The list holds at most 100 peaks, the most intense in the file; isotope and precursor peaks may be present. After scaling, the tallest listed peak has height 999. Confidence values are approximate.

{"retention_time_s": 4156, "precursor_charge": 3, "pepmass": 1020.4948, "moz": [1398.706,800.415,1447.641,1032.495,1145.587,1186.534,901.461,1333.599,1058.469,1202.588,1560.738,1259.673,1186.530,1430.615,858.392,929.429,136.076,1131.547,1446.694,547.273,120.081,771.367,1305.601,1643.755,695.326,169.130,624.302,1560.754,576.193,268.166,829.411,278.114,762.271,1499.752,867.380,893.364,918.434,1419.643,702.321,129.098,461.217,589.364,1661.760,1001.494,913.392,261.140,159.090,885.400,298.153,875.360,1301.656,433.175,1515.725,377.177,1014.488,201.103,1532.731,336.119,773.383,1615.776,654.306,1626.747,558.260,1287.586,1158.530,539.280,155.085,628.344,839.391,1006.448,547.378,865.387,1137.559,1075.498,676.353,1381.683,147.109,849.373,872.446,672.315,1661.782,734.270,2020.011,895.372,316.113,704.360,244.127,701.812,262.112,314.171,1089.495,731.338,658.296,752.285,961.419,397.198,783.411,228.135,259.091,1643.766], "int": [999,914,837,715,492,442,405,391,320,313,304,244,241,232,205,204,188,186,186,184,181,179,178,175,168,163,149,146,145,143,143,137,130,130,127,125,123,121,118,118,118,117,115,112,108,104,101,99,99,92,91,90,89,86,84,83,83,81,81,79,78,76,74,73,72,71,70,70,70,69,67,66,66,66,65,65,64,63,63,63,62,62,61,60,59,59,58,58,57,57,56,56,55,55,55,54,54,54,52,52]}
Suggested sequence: PGAGFQHYAEQFNLTPVAVNFFYAENK
Confidence: almost certain
Mods: none
Molecular formula: C144H199N35O40
Calculated mass: 3058.4614 Da
Bond coverage: 18 of 26
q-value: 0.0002
Precursor neutral mass: 3058.463 Da
Order not fixed by the main ion series: P1-G2, A3-Q6, Y23-K27
Fragment annotation: Imm-F = 120.081 | Imm-Y = 136.076 | b2 = 155.085 | NL internal = 228.135 | y2-NH3 = 244.127 | PVA internal = 268.166 | y6-H2O^2 = 377.177 | b6 = 558.260 | y5 = 624.302 | PVAVNF internal = 628.344 | b12-H2O^2 = 658.296 | b7 = 695.326 | y6 = 771.367 | b8 = 858.392 | y7 = 918.434 | b9 = 929.429 | y17^2 = 1001.494 | b19^2 = 1014.488 | b10 = 1058.469 | y9 = 1131.547 | a11 = 1158.530 | b11 = 1186.530 | y10 = 1202.588 | y11 = 1301.656 | a12 = 1305.601 | b12 = 1333.599 | y12-NH3 = 1381.683 | y12 = 1398.706 | a13 = 1419.643 | b13-NH3 = 1430.615 | b13 = 1447.641 | y13 = 1499.752 | a14 = 1532.731 | b14 = 1560.738 | b15-H2O = 1643.755 | b15 = 1661.760

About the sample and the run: The enzyme used for digestion was trypsin.